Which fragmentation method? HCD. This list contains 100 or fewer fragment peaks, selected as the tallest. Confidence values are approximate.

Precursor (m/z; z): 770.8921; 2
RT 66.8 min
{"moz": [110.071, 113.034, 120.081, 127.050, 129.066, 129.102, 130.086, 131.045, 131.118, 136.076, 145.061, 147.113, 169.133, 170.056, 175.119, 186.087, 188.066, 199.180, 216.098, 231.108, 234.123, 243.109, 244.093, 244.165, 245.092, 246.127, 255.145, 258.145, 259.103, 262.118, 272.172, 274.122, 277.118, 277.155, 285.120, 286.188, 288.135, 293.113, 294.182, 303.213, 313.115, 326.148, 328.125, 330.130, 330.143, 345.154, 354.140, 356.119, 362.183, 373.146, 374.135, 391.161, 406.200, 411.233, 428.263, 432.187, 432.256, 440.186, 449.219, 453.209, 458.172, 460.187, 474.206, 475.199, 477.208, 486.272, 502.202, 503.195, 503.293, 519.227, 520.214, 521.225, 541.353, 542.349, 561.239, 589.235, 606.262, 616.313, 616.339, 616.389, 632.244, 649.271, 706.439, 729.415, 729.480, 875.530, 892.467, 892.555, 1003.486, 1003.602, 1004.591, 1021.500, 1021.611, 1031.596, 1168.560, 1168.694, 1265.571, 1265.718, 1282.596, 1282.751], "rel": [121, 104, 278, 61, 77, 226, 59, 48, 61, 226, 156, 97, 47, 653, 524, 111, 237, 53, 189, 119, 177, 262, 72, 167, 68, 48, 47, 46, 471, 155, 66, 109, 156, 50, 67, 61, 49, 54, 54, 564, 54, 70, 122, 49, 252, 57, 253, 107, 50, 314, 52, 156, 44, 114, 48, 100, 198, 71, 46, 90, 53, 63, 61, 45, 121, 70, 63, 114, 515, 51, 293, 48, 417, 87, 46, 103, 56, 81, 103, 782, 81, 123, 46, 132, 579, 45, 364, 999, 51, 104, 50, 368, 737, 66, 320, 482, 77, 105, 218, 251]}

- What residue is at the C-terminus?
  Arginine (R).

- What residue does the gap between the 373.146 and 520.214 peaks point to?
  With a residue mass of 147.068, phenylalanine (F) matches the gap of 147.068.

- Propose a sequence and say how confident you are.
  (carb)-SGANFEYIIAEKR
Confidence: firm, 99%

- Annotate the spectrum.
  {"b2-H2O": 170.056, "y2": 303.213, "y1": 175.119, "y4": 503.293, "b3": 259.103, "b4": 373.146, "b5": 520.214, "imm F": 120.081, "int. GAN": 243.109, "b2": 188.066, "imm Y": 136.076, "y3": 432.256, "int. NFE": 391.161, "a3": 231.108, "b4-NH3": 356.119, "b5-H2O": 502.202, "y2-NH3": 286.188, "b1": 131.045, "int. EYI": 406.200}

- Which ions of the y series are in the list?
  y1, y2, y3 and y4.